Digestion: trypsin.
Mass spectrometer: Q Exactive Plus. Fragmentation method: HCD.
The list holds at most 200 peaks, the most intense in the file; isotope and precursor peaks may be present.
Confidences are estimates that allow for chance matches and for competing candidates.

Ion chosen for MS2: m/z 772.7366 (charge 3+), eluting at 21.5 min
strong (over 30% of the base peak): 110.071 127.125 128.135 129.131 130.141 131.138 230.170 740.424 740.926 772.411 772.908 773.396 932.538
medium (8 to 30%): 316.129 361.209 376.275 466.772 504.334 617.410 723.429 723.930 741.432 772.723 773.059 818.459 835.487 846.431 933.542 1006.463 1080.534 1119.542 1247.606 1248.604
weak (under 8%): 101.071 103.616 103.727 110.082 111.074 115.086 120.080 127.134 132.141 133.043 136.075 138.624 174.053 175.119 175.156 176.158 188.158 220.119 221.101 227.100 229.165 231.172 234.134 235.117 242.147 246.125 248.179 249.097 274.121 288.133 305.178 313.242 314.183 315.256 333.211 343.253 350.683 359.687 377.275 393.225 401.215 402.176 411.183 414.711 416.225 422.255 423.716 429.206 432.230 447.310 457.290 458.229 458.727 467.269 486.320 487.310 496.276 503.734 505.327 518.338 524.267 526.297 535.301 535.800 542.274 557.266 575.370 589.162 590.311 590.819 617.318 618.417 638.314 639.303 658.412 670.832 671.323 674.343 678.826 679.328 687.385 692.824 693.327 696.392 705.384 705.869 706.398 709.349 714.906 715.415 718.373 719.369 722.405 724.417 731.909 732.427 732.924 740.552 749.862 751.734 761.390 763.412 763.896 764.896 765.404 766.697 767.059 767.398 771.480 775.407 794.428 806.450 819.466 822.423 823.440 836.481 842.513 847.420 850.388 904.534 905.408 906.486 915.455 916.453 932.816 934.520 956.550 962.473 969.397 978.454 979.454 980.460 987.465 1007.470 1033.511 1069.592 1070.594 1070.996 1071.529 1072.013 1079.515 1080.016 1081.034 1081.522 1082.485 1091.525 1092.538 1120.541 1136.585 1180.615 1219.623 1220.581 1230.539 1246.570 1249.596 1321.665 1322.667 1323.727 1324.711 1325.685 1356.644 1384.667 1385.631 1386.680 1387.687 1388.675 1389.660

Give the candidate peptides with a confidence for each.
[TMT6plex]-LNC[Carbamidomethyl]TQC[Carbamidomethyl]LQHPW[Dioxidation]LQK[TMT6plex] (confidence 0.90)

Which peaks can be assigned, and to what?
  101.071 Q immonium
  110.071 H immonium
  111.074 H immonium M+1
  127.125 tag reporter
  127.134 tag reporter
  128.135 tag reporter
  129.131 tag reporter
  130.141 tag reporter
  131.138 tag reporter
  132.141 tag reporter M+1
  133.043 C(cam) immonium
  230.170 intact tag
  231.172 intact tag M+1
  235.117 int. HP
  242.147 int. LQ
  246.125 int. C[Carbamidomethyl]L-CO
  274.121 int. C[Carbamidomethyl]L
  288.133 int. PW[Dioxidation]-CO
  315.256 a(1)
  316.129 int. PW[Dioxidation]
  343.253 b(1)
  376.275 y(1)
  377.275 y(1) M+1
  402.176 int. QC[Carbamidomethyl]L
  457.290 b(2)
  466.772 y(5) 2+
  486.320 y(2)-H2O
  487.310 y(2)-NH3
  504.334 y(2)
  535.301 y(6) 2+
  535.800 y(6) 2+ M+1
  557.266 int. PW[Dioxidation]LQ
  617.318 b(3)
  617.410 y(3)
  618.417 y(3) M+1
  692.824 b(9) 2+
  693.327 b(9) 2+ M+1
  718.373 b(4)
  767.059 precursor-NH3 3+
  767.398 precursor-NH3 3+ M+1
  818.459 y(4)-NH3
  819.466 y(4)-NH3 M+1
  835.487 y(4)
  846.431 b(5)
  850.388 b(11) 2+
  932.538 y(5)
  933.542 y(5) M+1
  987.465 y(13) 2+
  1006.463 b(6)
  1007.470 b(6) M+1
  1069.592 y(6)
  1070.594 y(6) M+1
  1119.542 b(7)
  1120.541 b(7) M+1
  1180.615 y(7)-NH3
  1247.606 b(8)
  1248.604 b(8) M+1
  1384.667 b(9)

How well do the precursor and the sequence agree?
The error is -1.8 ppm relative to the theoretical m/z of 772.7380.

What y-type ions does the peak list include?
y1, y2, y3, y4, y5, y6 and y13.

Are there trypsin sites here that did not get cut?
No.

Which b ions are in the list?
b1, b2, b3, b4, b5, b6, b7, b8, b9 and b11.